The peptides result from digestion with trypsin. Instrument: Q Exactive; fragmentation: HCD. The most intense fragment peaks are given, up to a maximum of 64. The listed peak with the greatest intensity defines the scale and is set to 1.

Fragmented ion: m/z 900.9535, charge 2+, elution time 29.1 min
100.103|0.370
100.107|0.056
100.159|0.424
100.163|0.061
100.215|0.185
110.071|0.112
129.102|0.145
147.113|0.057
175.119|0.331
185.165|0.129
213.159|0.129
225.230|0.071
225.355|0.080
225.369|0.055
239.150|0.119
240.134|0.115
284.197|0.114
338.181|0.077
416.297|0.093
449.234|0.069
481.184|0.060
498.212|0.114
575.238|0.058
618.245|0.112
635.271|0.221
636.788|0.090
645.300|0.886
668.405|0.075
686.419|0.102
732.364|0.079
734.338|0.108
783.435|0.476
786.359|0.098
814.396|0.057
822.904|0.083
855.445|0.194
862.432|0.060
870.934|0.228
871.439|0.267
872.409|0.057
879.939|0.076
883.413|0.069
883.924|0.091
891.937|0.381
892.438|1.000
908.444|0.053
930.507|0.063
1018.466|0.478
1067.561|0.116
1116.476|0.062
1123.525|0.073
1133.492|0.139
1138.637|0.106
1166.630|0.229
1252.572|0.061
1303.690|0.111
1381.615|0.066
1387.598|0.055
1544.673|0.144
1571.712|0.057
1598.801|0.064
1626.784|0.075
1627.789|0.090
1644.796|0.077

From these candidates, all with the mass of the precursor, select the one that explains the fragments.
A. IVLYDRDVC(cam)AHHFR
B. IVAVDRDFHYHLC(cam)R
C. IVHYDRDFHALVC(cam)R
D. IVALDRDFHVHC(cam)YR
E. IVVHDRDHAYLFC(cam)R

The answer is D.

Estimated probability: 99%
Ion assignments:
110.071 → Imm-H
175.119 → y1+
185.165 → a2+
213.159 → b2+
284.197 → b3+
338.181 → y2+
481.184 → y3-NH3+
498.212 → y3+
618.245 → y4-NH3+
635.271 → y4+
636.788 → y9-NH3++
645.300 → y9++
668.405 → b6+
732.364 → b12++
734.338 → y5+
783.435 → b7+
786.359 → y12-NH3++
891.937 → precursor-H2O++
892.438 → precursor-NH3++
930.507 → b8+
1018.466 → y7+
1067.561 → b9+
1116.476 → y8-NH3+
1133.492 → y8+
1138.637 → a10+
1166.630 → b10+
1303.690 → b11+
1387.598 → y10-NH3+
1571.712 → y12-NH3+
1626.784 → b13+
1627.789 → b13+ iso1